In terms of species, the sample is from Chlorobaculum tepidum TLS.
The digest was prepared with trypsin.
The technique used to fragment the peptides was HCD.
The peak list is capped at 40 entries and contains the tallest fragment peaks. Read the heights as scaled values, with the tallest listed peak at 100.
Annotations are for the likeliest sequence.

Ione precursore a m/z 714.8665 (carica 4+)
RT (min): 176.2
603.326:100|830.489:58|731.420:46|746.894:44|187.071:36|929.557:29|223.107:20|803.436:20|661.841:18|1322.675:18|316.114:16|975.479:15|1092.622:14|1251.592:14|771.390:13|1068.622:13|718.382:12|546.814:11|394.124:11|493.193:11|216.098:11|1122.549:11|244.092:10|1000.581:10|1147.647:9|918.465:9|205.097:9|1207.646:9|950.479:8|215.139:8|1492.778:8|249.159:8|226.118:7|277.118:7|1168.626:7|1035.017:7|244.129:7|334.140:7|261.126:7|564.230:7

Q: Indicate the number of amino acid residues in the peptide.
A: 25 residues long.

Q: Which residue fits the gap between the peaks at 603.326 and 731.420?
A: The step is 128.094; lysine (K) has residue mass 128.095 and matches it.

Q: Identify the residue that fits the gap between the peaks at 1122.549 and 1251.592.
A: With a residue mass of 129.043, glutamate (E) matches the gap of 129.043.

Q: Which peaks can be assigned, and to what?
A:
603.326,y5+
830.489,y7+
731.420,y6+
746.894,y13++
187.071,b2+
929.557,y8+
803.436,y14++
661.841,y11++
1322.675,y11+
316.114,b3+
975.479,b9+
1092.622,y9+
1251.592,b11+
771.390,b7+
718.382,y12++
546.814,y9++
394.124,int. DDY
493.193,int. DDYV
1122.549,b10+
918.465,b8+
205.097,int. FG
1207.646,y10+
1492.778,y13+
277.118,int. FE
1035.017,y18-NH3++
244.129,int. DK
334.140,int. GFE

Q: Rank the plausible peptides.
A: GEEIDKVFGFELGIDDYVVKPFSPR
Estimated confidence: high

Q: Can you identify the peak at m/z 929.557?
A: m/z 929.557: y8+, the last 8 residues (VVKPFSPR), charge 1+.